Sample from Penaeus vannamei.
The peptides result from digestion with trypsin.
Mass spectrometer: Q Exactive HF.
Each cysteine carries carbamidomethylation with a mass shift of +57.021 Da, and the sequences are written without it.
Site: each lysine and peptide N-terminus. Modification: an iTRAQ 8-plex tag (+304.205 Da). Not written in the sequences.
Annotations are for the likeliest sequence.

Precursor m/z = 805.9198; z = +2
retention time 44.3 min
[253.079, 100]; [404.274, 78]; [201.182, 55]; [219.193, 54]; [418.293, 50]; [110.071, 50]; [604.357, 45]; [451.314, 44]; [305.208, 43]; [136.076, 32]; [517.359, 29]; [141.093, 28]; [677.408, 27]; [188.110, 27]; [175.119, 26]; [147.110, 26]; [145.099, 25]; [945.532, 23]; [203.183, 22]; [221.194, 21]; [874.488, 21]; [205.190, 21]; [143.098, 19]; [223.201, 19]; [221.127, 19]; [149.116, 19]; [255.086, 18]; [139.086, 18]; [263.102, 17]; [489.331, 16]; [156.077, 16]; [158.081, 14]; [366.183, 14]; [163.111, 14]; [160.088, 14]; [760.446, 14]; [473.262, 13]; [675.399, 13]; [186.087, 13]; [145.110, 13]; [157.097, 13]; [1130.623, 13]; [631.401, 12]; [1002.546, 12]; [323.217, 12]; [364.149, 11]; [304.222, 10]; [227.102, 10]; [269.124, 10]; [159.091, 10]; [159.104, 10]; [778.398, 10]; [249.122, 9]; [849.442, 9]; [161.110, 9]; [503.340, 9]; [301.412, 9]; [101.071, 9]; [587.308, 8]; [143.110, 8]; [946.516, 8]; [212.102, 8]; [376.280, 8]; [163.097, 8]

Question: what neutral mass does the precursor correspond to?
Subtract 1.00728 from the m/z and multiply the result by 2: 1609.825 Da.

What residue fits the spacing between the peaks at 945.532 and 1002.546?
The match is glycine (G): gap 57.014, residue mass 57.021.

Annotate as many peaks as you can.
imm(Q) at 101.071, a1 at 376.280, b1 at 404.274, b2 at 517.359, b3 at 631.401, b4 at 760.446, b5 at 874.488, b6 at 945.532, b7 at 1002.546, b8 at 1130.623

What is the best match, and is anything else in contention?
VINENAGQTFDV, probability 99%

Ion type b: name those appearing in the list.
b1, b2, b3, b4, b5, b6, b7 and b8.

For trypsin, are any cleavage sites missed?
No missed sites.

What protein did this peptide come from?
VCBS repeat-containing protein (C7M84_000902, A0A423TV81), residues 227 to 238.